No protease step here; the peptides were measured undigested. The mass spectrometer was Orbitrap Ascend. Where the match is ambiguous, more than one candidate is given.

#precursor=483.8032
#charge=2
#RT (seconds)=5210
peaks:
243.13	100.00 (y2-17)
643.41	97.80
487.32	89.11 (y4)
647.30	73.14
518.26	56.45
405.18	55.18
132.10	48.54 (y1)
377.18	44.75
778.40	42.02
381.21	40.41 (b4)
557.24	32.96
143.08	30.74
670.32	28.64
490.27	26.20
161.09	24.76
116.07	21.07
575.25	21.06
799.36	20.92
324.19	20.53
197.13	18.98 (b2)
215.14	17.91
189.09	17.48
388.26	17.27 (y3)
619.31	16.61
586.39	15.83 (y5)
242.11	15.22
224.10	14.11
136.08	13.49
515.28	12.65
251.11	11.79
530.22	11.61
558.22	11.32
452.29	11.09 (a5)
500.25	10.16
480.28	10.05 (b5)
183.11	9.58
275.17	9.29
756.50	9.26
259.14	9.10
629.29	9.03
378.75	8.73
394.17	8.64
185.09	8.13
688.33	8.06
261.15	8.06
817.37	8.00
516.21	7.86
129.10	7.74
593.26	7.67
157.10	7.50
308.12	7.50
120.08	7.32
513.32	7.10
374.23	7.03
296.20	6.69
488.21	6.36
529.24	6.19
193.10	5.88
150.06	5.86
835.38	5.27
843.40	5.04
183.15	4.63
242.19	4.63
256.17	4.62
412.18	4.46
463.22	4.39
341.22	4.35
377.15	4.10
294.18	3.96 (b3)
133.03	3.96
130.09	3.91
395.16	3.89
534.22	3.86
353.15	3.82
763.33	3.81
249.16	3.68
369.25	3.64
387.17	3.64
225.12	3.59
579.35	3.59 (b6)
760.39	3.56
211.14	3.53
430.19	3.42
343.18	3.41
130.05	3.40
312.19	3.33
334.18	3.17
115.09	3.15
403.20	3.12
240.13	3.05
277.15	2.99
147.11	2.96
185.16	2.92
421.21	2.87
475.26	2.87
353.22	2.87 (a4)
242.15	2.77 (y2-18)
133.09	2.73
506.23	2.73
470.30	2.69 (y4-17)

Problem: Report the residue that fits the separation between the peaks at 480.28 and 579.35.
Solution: With a residue mass of 99.07, valine (V) matches the gap of 99.07.

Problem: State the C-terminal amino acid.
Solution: Leucine or isoleucine (L/I).

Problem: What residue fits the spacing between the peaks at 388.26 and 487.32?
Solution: The two peaks differ by 99.06; this matches valine (V), residue mass 99.07.

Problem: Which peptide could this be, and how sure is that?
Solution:
1) PVPSVVKQI (99%)